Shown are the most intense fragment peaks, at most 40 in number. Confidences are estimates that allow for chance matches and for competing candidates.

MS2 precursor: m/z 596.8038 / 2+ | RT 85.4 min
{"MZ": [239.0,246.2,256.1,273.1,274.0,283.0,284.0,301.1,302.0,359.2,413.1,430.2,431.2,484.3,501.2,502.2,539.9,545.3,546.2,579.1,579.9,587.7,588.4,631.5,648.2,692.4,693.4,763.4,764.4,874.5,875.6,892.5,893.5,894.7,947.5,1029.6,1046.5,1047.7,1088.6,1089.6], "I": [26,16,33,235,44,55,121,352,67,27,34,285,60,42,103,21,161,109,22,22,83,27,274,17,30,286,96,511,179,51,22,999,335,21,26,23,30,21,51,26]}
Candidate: NWEAFDAIVK
Estimated confidence: confident, 99%
Other possibilities: n/a
Modifications: none
Formula: C56H81N13O16
Theoretical neutral mass: 1191.5924 Da
Precursor error: +0.5 ppm
Cleavages seen: 8 of 9
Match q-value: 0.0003
Source protein: Urocanate hydratase (hutU, A0A7W0BZC4)
Protein positions: 59-68
Residues the ladder does not order: D6-A7
Fragment assignments:
y8: 892.5
y7: 763.4
b2: 301.1
y8 iso1: 893.5
y6: 692.4
b3: 430.2
a2 or y5++: 273.1
y7 iso1: 764.4
y9++: 539.9
b2-NH3: 284.0
y5: 545.3
b4: 501.2
y6 iso1: 693.4
b3 iso1: 431.2
b2-H2O: 283.0
y8-H2O: 874.5
b4-NH3: 484.3
b3-NH3: 413.1
b5: 648.2
b9: 1046.5
y3: 359.2
precursor-H2O++: 587.7
b8: 947.5
b9-NH3: 1029.6
y5 iso1: 546.2
y8-H2O iso1: 875.6
b4 iso1: 502.2
y2: 246.2

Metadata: organism=Thermaerobacillus caldiproteolyticus. Sample conditions: strain: 1A02591; material: culture supernatant (secretome); medium: casein medium (0.3% casein, 0.2% yeast extract, artificial seawater, pH 7.5); time: 12 h growth at 55°C; extract: TCA/acetone precipitated proteins, trypsin digest; genome: JAEILW000000000. The sample was digested using trypsin. Fragmentation was carried out by CID, with LTQ Orbitrap Elite as the instrument. MS2 resolution: low (0.5 m/z tolerance).